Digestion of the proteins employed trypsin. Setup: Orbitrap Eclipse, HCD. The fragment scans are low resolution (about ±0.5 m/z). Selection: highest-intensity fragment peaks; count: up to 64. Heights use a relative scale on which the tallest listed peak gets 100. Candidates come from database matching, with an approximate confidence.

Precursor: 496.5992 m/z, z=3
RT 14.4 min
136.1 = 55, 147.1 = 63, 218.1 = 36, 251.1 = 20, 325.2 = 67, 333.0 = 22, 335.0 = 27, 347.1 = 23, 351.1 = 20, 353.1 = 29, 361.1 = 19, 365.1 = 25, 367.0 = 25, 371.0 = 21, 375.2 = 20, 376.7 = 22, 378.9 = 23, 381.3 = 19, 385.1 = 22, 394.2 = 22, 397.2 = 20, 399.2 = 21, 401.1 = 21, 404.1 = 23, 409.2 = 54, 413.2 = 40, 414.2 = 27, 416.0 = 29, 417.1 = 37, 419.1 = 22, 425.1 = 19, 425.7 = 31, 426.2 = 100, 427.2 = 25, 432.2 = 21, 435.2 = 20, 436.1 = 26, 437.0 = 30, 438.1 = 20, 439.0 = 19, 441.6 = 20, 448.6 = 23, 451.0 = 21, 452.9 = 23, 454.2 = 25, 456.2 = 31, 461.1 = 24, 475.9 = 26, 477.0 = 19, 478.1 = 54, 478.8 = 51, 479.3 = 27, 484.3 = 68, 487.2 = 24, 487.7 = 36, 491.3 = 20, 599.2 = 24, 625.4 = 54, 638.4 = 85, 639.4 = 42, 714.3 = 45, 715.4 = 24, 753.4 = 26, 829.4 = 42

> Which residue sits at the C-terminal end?
R, arginine.

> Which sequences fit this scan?
RQQAPGPQQAPGPR
Est. probability: 99%

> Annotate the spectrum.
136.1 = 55 none, 147.1 = 63 none, 218.1 = 36 none, 251.1 = 20 none, 325.2 = 67 none, 333.0 = 22 none, 335.0 = 27 none, 347.1 = 23 none, 351.1 = 20 none, 353.1 = 29 none, 361.1 = 19 none, 365.1 = 25 none, 367.0 = 25 none, 371.0 = 21 none, 375.2 = 20 none, 376.7 = 22 none, 378.9 = 23 none, 381.3 = 19 none, 385.1 = 22 none, 394.2 = 22 none, 397.2 = 20 none, 399.2 = 21 none, 401.1 = 21 none, 404.1 = 23 none, 409.2 = 54 none, 413.2 = 40 b_3, 414.2 = 27 none, 416.0 = 29 none, 417.1 = 37 none, 419.1 = 22 none, 425.1 = 19 none, 425.7 = 31 y_8++, 426.2 = 100 y_4, 427.2 = 25 y_4 M+1, 432.2 = 21 b_8++, 435.2 = 20 none, 436.1 = 26 none, 437.0 = 30 none, 438.1 = 20 none, 439.0 = 19 none, 441.6 = 20 none, 448.6 = 23 none, 451.0 = 21 none, 452.9 = 23 none, 454.2 = 25 y_9++, 456.2 = 31 none, 461.1 = 24 none, 475.9 = 26 none, 477.0 = 19 none, 478.1 = 54 none, 478.8 = 51 none, 479.3 = 27 none, 484.3 = 68 b_4, 487.2 = 24 none, 487.7 = 36 none, 491.3 = 20 none, 599.2 = 24 none, 625.4 = 54 y_6, 638.4 = 85 b_6, 639.4 = 42 b_6 M+1, 714.3 = 45 none, 715.4 = 24 none, 753.4 = 26 y_7, 829.4 = 42 none

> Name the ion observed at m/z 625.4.
The peak at m/z 625.4 is the ion y_6, which here means the last 6 residues (QAPGPR), charge 1+.

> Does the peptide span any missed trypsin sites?
The peptide has 1, after R1.

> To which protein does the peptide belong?
Y-box-binding protein 2 (YBX2, Q9Y2T7), residues 329 to 342.

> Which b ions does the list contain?
b3, b4, b6 and b8.